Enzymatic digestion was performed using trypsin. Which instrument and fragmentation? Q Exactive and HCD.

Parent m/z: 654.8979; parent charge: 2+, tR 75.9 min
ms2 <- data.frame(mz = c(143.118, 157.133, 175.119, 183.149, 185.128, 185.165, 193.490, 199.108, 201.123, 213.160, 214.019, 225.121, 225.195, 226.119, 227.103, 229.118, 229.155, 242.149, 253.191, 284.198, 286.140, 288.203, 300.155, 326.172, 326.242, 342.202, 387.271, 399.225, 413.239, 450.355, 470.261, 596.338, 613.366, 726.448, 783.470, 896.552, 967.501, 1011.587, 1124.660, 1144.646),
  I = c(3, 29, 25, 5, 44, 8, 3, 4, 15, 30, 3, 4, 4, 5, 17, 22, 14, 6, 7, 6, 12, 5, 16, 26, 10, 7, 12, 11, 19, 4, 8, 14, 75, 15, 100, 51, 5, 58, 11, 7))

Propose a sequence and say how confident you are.
LAIDIGLPEVIR
Estimated confidence: very strong, 99%

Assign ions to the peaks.
mz,ion
175.119,y1 +R
288.203,y2 +I
387.271,y3 +V
613.366,y5 +PE
726.448,y6 +L
783.470,y7 +G
896.552,y8 +I
1011.587,y9 +D
1124.660,y10 +I
185.128,b2 +LA
413.239,b4 +ID
596.338,y5-NH3
157.133,a2
185.165,internal VI-CO
199.108,internal PE-CO
201.123,internal ID-CO
213.160,internal VI
227.103,internal PE
229.118,internal ID
284.198,internal IGL
286.140,internal DIG
300.155,internal AID
326.172,internal PEV
342.202,internal IDI
399.225,internal IDIG